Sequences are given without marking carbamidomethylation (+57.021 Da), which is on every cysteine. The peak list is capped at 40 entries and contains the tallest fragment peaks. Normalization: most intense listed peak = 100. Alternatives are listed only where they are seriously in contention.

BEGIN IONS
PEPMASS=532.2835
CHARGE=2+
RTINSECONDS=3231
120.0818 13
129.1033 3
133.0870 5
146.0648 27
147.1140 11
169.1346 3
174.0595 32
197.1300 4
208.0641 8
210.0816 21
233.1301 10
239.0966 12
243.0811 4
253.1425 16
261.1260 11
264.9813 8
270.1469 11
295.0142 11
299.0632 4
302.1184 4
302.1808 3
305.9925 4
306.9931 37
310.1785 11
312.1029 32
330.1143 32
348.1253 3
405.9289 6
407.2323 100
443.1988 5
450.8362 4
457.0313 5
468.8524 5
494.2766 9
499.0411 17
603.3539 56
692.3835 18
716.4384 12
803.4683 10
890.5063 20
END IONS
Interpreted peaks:
147.11,y1+ +K
310.18,y2+ +Y
407.23,y3+ +P
603.35,y5+ +PV
302.18,y5++
716.44,y6+ +L
803.47,y7+ +S
890.51,y8+ +S
174.06,b1+ +[Acetyl]-M
348.13,b3+ +SS
129.10,y1-H2O+
243.08,b2-H2O+
330.11,b3-H2O+
443.20,b4-H2O+
146.06,a1+
169.13,int PV-CO
197.13,int PV
233.13,int PY-CO
261.13,int PY
Proposed peptide: [Acetyl]-MSSLPVPYK
Conf.: confident, 99%
Lower-ranked matches: nothing close
Matched intensity: 59%
Cleavages seen: 7 of 8
From protein: Galactoside-binding soluble lectin 13 (LGALS13, Q9UHV8)
Observed mass: 1062.552 Da

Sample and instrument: The sample was obtained from Homo sapiens. For digestion, trypsin was used. Note that fragmentation was by HCD.